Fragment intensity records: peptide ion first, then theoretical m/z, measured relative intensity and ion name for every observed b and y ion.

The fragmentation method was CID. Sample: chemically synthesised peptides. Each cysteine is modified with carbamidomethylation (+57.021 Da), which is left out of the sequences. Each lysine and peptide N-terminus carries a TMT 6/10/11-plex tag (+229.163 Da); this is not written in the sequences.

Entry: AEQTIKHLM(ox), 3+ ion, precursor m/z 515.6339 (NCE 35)
166.05 2 y1
279.14 4 y2
387.23 2 y4²⁺
416.20 5 y3
430.25 3 b2
443.77 1 y5²⁺
494.30 100 y6²⁺
558.31 2 b3
565.35 26 b6²⁺
633.88 18 b7²⁺
659.36 3 b4
690.42 4 b8²⁺
772.44 2 b5
773.45 2 y4

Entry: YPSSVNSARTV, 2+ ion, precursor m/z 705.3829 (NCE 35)
393.23 37 b1
446.27 2 y4
509.27 2 y10²⁺
533.30 3 y5
577.32 3 b3
596.32 27 b9²⁺
646.84 9 b10²⁺
647.35 9 y6
664.35 5 b4
746.42 3 y7
763.42 8 b5
833.45 3 y8
877.46 6 b6
920.48 3 y9
964.49 4 b7
1017.53 100 y10
1035.53 6 b8

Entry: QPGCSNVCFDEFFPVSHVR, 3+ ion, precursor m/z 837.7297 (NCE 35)
274.19 2 y2
347.70 8 y6²⁺
358.23 26 b1
411.25 4 y3
421.24 6 y7²⁺
455.28 1 b2
494.77 4 y8²⁺
498.28 15 y4
512.30 6 b3
559.29 6 y9²⁺
597.35 5 y5
616.81 3 y10²⁺
672.33 12 b4
690.34 5 y11²⁺
694.40 100 y6
759.37 9 b5
770.36 11 y12²⁺
819.89 12 y13²⁺
841.47 10 y7
873.41 20 b6
876.91 2 y14²⁺
920.43 2 y15²⁺
972.48 49 b7
988.54 25 y8
1000.44 2 y16²⁺
1077.48 15 y18²⁺
1117.58 9 y9
1119.50 5 b17²⁺
1132.51 18 b8
1169.04 8 b18²⁺
1232.61 14 y10
1279.58 7 b9
1379.67 9 y11
1394.60 6 b10
1523.65 6 b11
1539.70 5 y12
1670.71 3 b12
1817.78 3 b13